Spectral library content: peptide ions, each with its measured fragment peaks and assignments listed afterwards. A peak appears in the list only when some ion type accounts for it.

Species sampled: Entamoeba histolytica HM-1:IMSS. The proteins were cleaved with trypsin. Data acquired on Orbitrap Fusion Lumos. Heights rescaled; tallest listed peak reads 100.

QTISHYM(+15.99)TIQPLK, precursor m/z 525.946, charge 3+
(212.103,21) <b2-H2O>, (213.087,20) <b2-NH3>, (260.197,65) <y2>, (357.250,100) <y3>,
(388.164,27) <int(SHY)>, (430.193,19) <b7-H2O++>, (467.298,24) <y4-H2O>, (468.280,44) <y4-NH3>,
(480.715,31) <b8-H2O++>, (485.309,17) <y4>, (519.941,37) <precursor-H2O+++>, (537.256,20) <b9-H2O++>,
(573.802,21) <y9++>, (598.392,16) <y5>, (601.286,31) <b10-H2O++>, (617.319,43) <y10++>,
(673.860,19) <y11++>, (699.440,26) <y6>, (713.323,19) <b6-NH3>, (782.475,25) <y7-CH4SO>,
(846.472,18) <y7>, (945.542,17) <y8-CH4SO>, (1009.533,29) <y8>
Conf.: near certain, 99%

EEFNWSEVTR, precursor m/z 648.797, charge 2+
(159.092,28) <W immonium>, (175.119,21) <y1>, (231.098,34) <a2>, (241.082,16) <b2-H2O>,
(259.092,34) <b2>, (276.168,16) <y2>, (330.166,10) <int(EVT)>, (375.235,16) <y3>,
(504.278,27) <y4>, (591.309,100) <y5>, (777.388,72) <y6>, (874.402,14) <y7-NH3>,
(891.431,52) <y7>, (1038.499,46) <y8>
Conf.: near certain, 99%

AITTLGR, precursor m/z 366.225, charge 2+
(86.096,77) <L/I immonium>, (112.087,2) <R-NH3 immonium>, (157.133,85) <a2>, (158.092,3) <y1-NH3>,
(175.108,3) <int(TT-CO)>, (175.119,9) <y1>, (185.092,3) <int(TT-H2O)>, (185.128,20) <b2>,
(187.144,3) <int(IT-CO)>, (197.128,2) <int(IT-H2O)>, (203.102,4) <int(TT)>, (215.114,4) <y2-NH3>,
(215.138,2) <int(IT)>, (232.140,6) <y2>, (274.164,1) <y5++>, (286.176,1) <b3>,
(321.700,4) <y6-H2O++>, (328.198,4) <y3-NH3>, (345.224,11) <y3>, (357.220,2) <precursor-H2O++>,
(428.261,1) <y4-H2O>, (446.272,18) <y4>, (529.310,3) <y5-H2O>, (530.298,2) <y5-NH3>,
(547.319,100) <y5>, (660.401,2) <y6>
Conf.: near certain, 99%

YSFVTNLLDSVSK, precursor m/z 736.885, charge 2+
(173.128,4) <int(VT-CO)>, (200.140,3) <int(NL-CO)>, (201.124,7) <int(VT)>, (207.113,12) <int(SF-CO)>,
(216.098,7) <int(TN)>, (216.135,5) <y2-H2O>, (219.149,31) <int(FV-CO)>, (223.108,26) <a2>,
(228.135,3) <int(NL)>, (233.092,17) <b2-H2O>, (234.145,17) <y2>, (235.108,10) <int(SF)>,
(247.144,11) <int(FV)>, (251.103,23) <b2>, (329.183,6) <int(TNL)>, (333.214,5) <y3>,
(334.177,4) <int(SFV)>, (341.219,3) <int(NLL)>, (342.203,3) <int(LLD)>, (348.192,4) <int(FVT)>,
(380.161,53) <b3-H2O>, (398.171,13) <b3>, (420.246,23) <y4>, (535.273,23) <y5>,
(602.833,3) <y11-H2O++>, (648.356,32) <y6>, (761.441,20) <y7>, (858.461,4) <y8-NH3>,
(875.482,28) <y8>, (958.523,6) <y9-H2O>, (959.514,6) <y9-NH3>, (976.530,100) <y9>,
(1058.570,3) <y10-NH3>, (1075.599,37) <y10>, (1222.670,19) <y11>, (1309.701,14) <y12>
Conf.: near certain, 99%